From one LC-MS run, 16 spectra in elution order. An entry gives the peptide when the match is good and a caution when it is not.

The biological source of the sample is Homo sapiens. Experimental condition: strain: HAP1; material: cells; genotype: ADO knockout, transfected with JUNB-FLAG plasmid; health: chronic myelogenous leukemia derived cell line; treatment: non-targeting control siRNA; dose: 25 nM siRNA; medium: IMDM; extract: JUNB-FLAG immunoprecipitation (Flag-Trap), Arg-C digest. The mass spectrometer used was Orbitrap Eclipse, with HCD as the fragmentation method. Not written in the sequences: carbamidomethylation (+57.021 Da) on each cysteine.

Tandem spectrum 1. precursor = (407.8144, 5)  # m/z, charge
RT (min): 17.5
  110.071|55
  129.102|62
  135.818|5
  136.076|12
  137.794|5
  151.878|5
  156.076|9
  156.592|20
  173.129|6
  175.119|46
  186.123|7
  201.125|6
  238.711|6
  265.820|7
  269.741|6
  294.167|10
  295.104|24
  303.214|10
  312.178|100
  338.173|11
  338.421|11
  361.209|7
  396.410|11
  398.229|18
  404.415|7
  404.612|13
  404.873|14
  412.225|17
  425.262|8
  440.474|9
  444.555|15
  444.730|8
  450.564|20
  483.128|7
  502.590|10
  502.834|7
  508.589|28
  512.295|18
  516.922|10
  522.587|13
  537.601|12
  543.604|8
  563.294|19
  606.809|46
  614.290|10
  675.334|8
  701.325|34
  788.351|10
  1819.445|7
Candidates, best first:
1. GGKKVSEHSGGRDLDSLHR (confidence 99%)
Modifications: none
Error: +0.1 ppm
Intensity explained: 58%
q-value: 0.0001
From protein: Thioredoxin domain-containing protein 5 (TXNDC5, Q8NBS9)
Residues: 404-422
Neutral mass: 2034.036 Da
Stretches of unproven order: G2-K4, S6-E7, G10-D15
Matched peaks: 110.071 imm. H, 156.592 y2^2, 173.129 int SL-28, 175.119 y1, 186.123 b4^2, 201.125 int SL, 294.167 y2-18, 312.178 y2, 396.410 y18^5, 404.415 precursor-17^5, 404.873 y11^3, 412.225 b8^2, 425.262 y3, 450.564 y12^3, 508.589 b15^3, 512.295 y4, 522.587 y14^3, 537.601 b16^3, 563.294 y10^2, 606.809 y11^2, 675.334 y12^2

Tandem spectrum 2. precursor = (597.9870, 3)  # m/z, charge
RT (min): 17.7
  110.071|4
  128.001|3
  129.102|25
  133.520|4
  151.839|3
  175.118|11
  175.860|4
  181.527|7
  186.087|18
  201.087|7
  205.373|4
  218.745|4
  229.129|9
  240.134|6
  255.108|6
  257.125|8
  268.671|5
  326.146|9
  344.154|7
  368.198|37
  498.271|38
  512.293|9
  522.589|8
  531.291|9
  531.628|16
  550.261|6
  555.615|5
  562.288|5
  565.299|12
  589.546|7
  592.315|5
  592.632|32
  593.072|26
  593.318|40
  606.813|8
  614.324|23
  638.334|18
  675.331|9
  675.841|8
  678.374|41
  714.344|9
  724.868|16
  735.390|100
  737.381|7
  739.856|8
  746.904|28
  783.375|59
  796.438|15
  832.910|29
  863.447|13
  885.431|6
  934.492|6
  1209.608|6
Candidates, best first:
1. AEVHKVSRPENEQLR (confidence 90%)
Modifications: none
Error: +0.2 ppm
Intensity explained: 27%
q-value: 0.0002
From protein: Protein LSM14 homolog A (LSM14A, Q8ND56)
Residues: 239-253
Neutral mass: 1790.939 Da
Stretches of unproven order: A1-E2, V6-R8, P9-L14
Matched peaks: 110.071 imm. H, 175.118 y1, 201.087 b2, 498.271 y12^3, 531.291 y13^3, 531.628 y13^3 isotope, 565.299 b5, 592.315 precursor-17^3, 614.324 y10^2, 678.374 y11^2, 746.904 y12^2, 796.438 y13^2, 885.431 y7

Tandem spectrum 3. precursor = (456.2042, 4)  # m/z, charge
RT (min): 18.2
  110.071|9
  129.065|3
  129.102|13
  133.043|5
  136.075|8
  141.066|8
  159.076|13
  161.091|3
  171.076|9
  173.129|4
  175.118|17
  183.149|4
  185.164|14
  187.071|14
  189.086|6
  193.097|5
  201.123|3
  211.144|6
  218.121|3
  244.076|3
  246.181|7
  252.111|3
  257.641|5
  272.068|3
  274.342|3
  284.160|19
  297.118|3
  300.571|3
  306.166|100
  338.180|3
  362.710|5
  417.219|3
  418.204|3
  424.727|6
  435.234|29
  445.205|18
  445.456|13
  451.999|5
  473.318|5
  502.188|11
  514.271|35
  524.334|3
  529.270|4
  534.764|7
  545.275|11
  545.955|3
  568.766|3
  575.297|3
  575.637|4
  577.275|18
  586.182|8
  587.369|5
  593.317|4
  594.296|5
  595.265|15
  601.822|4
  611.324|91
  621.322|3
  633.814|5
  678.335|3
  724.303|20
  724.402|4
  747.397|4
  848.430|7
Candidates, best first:
1. QHCCPAGYTCNVKAR (confidence 90%)
Modifications: only the fixed ones
Error: +0.4 ppm
Intensity explained: 12%
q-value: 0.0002
From protein: Progranulin (GRN, P28799)
Residues: 479-493
Neutral mass: 1820.788 Da
Stretches of unproven order: Q1-C4, P5-A6, G7-Y8, V12-A14
Matched peaks: 110.071 imm. H, 133.043 imm. C(cam), 136.075 imm. Y, 175.118 y1, 424.727 y7^2, 473.318 y4, 534.764 y9^2, 586.182 b4, 587.369 y5, 747.397 y6, 848.430 y7

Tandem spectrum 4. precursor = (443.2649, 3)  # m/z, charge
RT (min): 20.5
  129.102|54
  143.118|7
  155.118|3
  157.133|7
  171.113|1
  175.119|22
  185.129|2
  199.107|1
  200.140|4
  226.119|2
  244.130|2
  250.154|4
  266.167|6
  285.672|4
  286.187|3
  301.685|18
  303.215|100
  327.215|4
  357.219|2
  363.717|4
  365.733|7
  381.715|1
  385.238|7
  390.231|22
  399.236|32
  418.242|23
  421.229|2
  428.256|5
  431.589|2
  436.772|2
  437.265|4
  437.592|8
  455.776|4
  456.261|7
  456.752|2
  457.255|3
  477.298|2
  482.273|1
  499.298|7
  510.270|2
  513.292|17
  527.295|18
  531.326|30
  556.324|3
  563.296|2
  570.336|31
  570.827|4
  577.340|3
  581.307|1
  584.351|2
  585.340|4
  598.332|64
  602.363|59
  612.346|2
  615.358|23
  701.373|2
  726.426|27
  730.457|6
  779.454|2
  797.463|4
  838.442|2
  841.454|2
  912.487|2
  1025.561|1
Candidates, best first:
1. GIREAAKALDKR (confidence 99%)
Modifications: none
Error: -0.2 ppm
Intensity explained: 82%
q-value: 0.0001
From protein: Small ribosomal subunit protein eS12 (RPS12, P25398)
Residues: 34-45
Neutral mass: 1326.773 Da
Stretches of unproven order: G1-I2
Matched peaks: 143.118 a2, 157.133 int AL-28, 171.113 b2, 175.119 y1, 185.129 int AL, 200.140 int AK, 244.130 int DK, 266.167 y4^2, 286.187 y2-17, 301.685 y5^2, 303.215 y2, 327.215 b3, 357.219 y6-17^2, 363.717 b7^2, 365.733 y6^2, 390.231 b8-18^2, 399.236 b8^2, 418.242 y3, 428.256 y8-17^2, 436.772 y8^2, 437.265 precursor-18^3, 437.592 precursor-17^3, 455.776 b9^2, 456.261 b4, 499.298 a5, 510.270 b5-17, 513.292 b10^2, 527.295 b5, 531.326 y4, 570.336 y10-18^2, 570.827 y10-17^2, 577.340 b11^2, 581.307 b6-17, 584.351 y5-18, 585.340 y5-17, 598.332 b6, 602.363 y5, 726.426 b7, 730.457 y6, 779.454 b8-18, 797.463 b8

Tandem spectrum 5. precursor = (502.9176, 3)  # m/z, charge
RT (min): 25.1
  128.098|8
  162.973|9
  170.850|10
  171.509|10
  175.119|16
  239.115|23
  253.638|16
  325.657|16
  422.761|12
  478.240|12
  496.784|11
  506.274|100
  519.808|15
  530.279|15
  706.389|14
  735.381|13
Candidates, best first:
1. THMTKSDSLPSFR (confidence 90%)
Modifications: none
Error: +0.9 ppm
Intensity explained: 57%
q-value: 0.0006
From protein: Microtubule-associated serine/threonine-protein kinase 4 (MAST4, O15021)
Residues: 2513-2525
Neutral mass: 1505.731 Da
Stretches of unproven order: T1-H2, M3-D7, S8-L9, P10-F12
Matched peaks: 175.119 y1, 239.115 b2, 253.638 y4^2, 506.274 y4, 706.389 y6

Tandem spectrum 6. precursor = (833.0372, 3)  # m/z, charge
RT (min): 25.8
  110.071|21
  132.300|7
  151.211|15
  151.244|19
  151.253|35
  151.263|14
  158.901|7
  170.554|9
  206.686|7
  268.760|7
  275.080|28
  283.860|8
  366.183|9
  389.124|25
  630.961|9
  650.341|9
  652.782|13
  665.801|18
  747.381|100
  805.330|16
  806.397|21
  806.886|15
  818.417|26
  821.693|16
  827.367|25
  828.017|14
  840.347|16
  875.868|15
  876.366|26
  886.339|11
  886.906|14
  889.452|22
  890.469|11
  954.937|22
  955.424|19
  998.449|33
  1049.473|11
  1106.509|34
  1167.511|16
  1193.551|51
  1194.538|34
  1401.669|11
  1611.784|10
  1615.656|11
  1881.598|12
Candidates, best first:
1. NCNLSHCPIAHSGCAAPGPASYR (confidence 99%)
Modifications: only the fixed ones
Error: +2.1 ppm
Intensity explained: 62%
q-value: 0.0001
From protein: Transcription cofactor vestigial-like protein 4 (VGLL4, Q14135)
Residues: 174-196
Neutral mass: 2496.090 Da
Stretches of unproven order: N1-C2, H6-C7, P8-A10, P17-R23
Matched peaks: 110.071 imm. H, 275.080 b2, 389.124 b3, 652.782 b11^2, 665.801 y13^2, 747.381 y7, 806.397 y16^2, 818.417 y8, 827.367 precursor-17^3, 840.347 b15^2, 875.868 b16^2, 876.366 b16^2 isotope, 886.339 b7, 889.452 y9, 954.937 y18^2, 998.449 y19^2, 1049.473 y10, 1106.509 y11, 1167.511 b10, 1193.551 y12, 1611.784 y16

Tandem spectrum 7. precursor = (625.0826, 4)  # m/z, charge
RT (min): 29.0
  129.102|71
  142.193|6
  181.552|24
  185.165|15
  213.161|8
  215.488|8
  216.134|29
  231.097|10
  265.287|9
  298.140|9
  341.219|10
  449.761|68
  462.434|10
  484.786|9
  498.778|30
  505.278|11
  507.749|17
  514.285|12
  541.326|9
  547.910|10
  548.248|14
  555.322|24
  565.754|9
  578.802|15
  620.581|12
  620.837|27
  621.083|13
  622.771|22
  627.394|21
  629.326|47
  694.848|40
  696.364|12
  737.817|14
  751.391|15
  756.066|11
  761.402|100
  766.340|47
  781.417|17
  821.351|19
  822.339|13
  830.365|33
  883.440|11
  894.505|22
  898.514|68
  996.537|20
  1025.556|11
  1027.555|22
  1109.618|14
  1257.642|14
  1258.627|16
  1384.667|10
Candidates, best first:
1. SKSERPPTILMTEEPSSPKGAVR (confidence 90%)
Modifications: none
Error: +0.3 ppm
Intensity explained: 55%
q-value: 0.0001
From protein: F-actin-uncapping protein LRRC16A (CARMIL1, Q5VZK9)
Residues: 1078-1100
Neutral mass: 2496.301 Da
Stretches of unproven order: S1-K2, S3-I9, P15-S17, P18-R23
Matched peaks: 216.134 b2, 231.097 int TE, 449.761 y9^2, 498.778 b9^2, 505.278 y10-18^2, 514.285 y10^2, 555.322 b10^2, 578.802 y11^2, 620.581 precursor-18^4, 620.837 b11^2, 627.394 y6, 629.326 y12^2, 694.848 y13^2, 751.391 y14^2, 761.402 y21^3, 883.440 b16-18^2, 898.514 y9, 996.537 b9, 1027.555 y10, 1109.618 b10, 1257.642 y12

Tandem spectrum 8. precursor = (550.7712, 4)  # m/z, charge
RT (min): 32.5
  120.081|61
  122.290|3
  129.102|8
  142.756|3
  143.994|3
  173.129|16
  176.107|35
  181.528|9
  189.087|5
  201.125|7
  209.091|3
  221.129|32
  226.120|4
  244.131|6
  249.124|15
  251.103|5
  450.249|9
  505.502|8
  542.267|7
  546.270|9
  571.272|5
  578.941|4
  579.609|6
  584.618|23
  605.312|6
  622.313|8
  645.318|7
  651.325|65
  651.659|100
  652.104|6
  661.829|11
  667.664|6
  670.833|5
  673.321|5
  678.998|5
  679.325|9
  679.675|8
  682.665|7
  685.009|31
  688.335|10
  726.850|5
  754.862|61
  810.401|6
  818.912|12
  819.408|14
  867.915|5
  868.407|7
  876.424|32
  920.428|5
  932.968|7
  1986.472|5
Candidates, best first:
1. FTSLDKGENGTLSREDFQR (confidence 90%)
Modifications: none
Error: +0.0 ppm
Intensity explained: 73%
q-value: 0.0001
From protein: Calcineurin B homologous protein 1 (CHP1, Q99653)
Residues: 35-53
Neutral mass: 2199.056 Da
Stretches of unproven order: G7-E8, N9-D16, F17-R19
Matched peaks: 120.081 imm. F, 173.129 int SL-28, 189.087 int TS, 201.125 int SL, 221.129 a2, 244.131 int DK, 249.124 b2, 450.249 y3, 546.270 y14^3, 584.618 y15^3, 622.313 y16^3, 651.325 y17^3, 651.659 y17^3 isotope, 661.829 y11^2, 685.009 y18^3, 754.862 y13^2, 810.401 y14-17^2, 818.912 y14^2, 819.408 y14^2 isotope, 867.915 y15-17^2, 876.424 y15^2, 920.428 y7-17, 932.968 y16^2

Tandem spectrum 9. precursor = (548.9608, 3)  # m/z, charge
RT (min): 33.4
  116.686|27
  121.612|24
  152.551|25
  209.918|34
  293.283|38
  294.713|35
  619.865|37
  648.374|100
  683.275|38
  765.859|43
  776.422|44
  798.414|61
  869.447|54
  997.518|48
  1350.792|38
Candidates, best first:
1. AAQRELEAQVSSLSR (confidence 60%)
2. something unlisted (confidence 40%)
Neutral mass: 1643.861 Da
Matched peaks: 648.374 y6, 776.422 y7, 798.414 b7, 869.447 b8, 997.518 b9

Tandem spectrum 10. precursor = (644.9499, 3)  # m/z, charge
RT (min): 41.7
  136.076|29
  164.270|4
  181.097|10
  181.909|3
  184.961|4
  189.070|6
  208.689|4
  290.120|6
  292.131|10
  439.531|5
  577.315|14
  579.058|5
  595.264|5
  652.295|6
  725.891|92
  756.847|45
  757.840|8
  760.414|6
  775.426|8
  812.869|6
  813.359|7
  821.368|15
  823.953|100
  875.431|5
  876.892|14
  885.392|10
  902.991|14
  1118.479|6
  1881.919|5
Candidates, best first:
1. YQEPRWEEYGPCYR (confidence 90%)
Modifications: only the fixed ones
Error: +0.9 ppm
Intensity explained: 31%
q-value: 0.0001
From protein: Centriole, cilia and spindle-associated protein (CCSAP, Q6IQ19)
Residues: 15-28
Neutral mass: 1931.828 Da
Stretches of unproven order: P4-E8, P11-R14
Matched peaks: 136.076 imm. Y, 292.131 b2, 595.264 y4, 652.295 y5, 756.847 y11^2, 821.368 y12^2, 876.892 y13-17^2, 885.392 y13^2, 1118.479 b8

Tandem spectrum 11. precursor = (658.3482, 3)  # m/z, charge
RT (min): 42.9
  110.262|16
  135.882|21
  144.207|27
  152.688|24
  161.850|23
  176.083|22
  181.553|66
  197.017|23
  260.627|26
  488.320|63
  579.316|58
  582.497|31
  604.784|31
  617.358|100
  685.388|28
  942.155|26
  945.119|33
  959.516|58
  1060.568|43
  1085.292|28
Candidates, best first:
1. QQGKSLSSPTDNLELSLR (confidence 90%)
Modifications: none
Error: +0.1 ppm
Intensity explained: 43%
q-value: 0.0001
From protein: ARF GTPase-activating protein GIT1 (GIT1, Q9Y2X7)
Residues: 355-372
Neutral mass: 1972.023 Da
Stretches of unproven order: Q1-S8, D11-L13, L15-R18
Matched peaks: 488.320 y4, 579.316 y10^2, 617.358 y5, 959.516 y8, 1060.568 y9

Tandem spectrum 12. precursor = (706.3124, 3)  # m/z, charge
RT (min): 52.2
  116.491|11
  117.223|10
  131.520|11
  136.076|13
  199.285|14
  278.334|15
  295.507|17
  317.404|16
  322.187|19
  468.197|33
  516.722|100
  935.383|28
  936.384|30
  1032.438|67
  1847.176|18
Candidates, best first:
1. LSYVYDWSAPPSQCCQR (confidence 60%)
2. something unlisted (confidence 40%)
Neutral mass: 2115.915 Da
Matched peaks: 136.076 imm. Y, 468.197 y7^2, 516.722 y8^2, 935.383 y7, 936.384 y7 isotope, 1032.438 y8

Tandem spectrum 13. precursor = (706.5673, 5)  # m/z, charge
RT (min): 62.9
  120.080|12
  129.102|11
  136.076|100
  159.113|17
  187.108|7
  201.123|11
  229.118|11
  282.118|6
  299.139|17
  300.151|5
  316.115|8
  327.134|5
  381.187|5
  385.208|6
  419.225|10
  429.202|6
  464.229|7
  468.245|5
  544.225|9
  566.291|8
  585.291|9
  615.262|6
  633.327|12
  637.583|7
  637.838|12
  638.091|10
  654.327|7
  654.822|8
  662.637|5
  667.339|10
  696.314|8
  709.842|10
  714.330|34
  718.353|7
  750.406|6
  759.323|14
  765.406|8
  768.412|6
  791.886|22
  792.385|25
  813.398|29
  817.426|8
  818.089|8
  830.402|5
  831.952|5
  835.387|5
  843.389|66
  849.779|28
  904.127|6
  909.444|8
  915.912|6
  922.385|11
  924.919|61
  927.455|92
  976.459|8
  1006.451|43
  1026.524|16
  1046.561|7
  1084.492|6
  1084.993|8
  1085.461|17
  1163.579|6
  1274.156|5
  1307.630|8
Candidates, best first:
1. SVPTSTVFYPSDGVATEKAVELAANTKGICFIR (confidence 90%)
Modifications: only the fixed ones
Error: +0.9 ppm
Intensity explained: 23%
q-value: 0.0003
From protein: Transketolase (TKT, P29401)
Residues: 439-471
Neutral mass: 3527.800 Da
Stretches of unproven order: S1-V2, P3-T4, S5-F8, S11-V14, A15-K18, A19-K27, G28-R33
Matched peaks: 120.080 imm. F, 136.076 imm. Y, 159.113 a2, 187.108 b2, 385.208 b4, 633.327 int PTSTVF, 765.406 y6, 817.426 y23^3, 831.952 y15^2, 849.779 y24^3, 904.127 y25^3, 1046.561 y19^2, 1274.156 y24^2

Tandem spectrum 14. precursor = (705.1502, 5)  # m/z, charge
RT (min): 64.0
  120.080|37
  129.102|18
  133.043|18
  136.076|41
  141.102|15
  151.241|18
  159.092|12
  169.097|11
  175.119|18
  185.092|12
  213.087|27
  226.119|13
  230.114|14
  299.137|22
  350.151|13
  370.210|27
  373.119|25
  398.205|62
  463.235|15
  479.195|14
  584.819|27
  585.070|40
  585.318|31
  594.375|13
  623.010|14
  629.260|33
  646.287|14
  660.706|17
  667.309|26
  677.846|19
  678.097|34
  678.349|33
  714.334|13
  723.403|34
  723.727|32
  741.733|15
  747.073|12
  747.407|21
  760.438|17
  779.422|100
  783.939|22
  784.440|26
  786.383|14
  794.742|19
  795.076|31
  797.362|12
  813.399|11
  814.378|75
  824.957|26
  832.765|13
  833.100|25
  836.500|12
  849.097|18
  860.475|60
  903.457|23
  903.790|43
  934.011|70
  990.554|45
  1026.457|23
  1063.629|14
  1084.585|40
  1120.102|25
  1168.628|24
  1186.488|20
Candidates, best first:
1. SPNVPGDFPDCPAGMLFAEEQAKNLLEKYKR (confidence 98%)
Modifications: only the fixed ones
Error: +0.8 ppm
Intensity explained: 68%
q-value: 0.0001
From protein: Ribonucleases P/MRP protein subunit POP1 (POP1, Q99575)
Residues: 656-686
Neutral mass: 3520.715 Da
Stretches of unproven order: S1-P2, P5-D7, P9-D10, G14-M15, E20-K23, N24-L25, L26-E27, K28-K30
Matched peaks: 120.080 imm. F, 133.043 imm. C(cam), 136.076 imm. Y, 141.102 int PA-28, 169.097 int PA, 175.119 y1, 185.092 b2, 213.087 int PD, 226.119 int PAG, 299.137 b3, 370.210 a4, 373.119 int PDC, 398.205 b4, 594.375 y4, 623.010 y15^3, 629.260 int PGDFPD, 660.706 y16^3, 667.309 b7, 747.073 y19^3, 747.407 y19^3 isotope, 760.438 y12^2, 779.422 y20^3, 786.383 a8, 814.378 b8, 824.957 y13^2, 832.765 y21^3, 833.100 y21^3 isotope, 836.500 y6, 860.475 y14^2, 903.457 y23^3, 903.790 y23^3 isotope, 934.011 y15^2, 990.554 y16^2, 1026.457 b10, 1063.629 y8, 1084.585 y18^2, 1120.102 y19^2, 1168.628 y20^2, 1186.488 b11

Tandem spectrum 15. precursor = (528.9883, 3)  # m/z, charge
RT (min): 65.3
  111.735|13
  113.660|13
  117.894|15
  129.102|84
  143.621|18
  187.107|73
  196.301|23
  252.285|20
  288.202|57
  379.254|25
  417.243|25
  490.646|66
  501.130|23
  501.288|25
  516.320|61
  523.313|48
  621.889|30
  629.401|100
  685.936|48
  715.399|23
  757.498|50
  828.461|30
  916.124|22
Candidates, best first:
1. DVKQMLLKLVELR (confidence 99%)
Modifications: none
Error: -0.1 ppm
Intensity explained: 74%
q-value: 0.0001
From protein: Polyadenylate-binding protein-interacting protein 1 (PAIP1, Q9H074)
Residues: 361-373
Neutral mass: 1583.943 Da
Stretches of unproven order: Q4-L6, L12-R13
Matched peaks: 187.107 a2, 288.202 y2, 379.254 y6^2, 417.243 y3, 490.646 y12^3, 501.288 int KQML, 516.320 y4, 523.313 precursor-17^3, 621.889 y10^2, 629.401 y5, 685.936 y11^2, 715.399 b6, 757.498 y6, 828.461 b7

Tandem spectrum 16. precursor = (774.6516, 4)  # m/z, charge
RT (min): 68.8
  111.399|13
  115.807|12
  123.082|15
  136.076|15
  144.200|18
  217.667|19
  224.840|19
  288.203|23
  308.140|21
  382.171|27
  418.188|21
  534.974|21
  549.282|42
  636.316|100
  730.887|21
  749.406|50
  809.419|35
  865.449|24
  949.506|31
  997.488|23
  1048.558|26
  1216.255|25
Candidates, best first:
1. STTGAPSTTADSKLSNQVSTIVSLLSTLCR (confidence 60%)
2. something unlisted (confidence 40%)
Neutral mass: 3094.577 Da
Matched peaks: 418.188 b5, 549.282 y4, 636.316 y5, 749.406 y6, 949.506 y8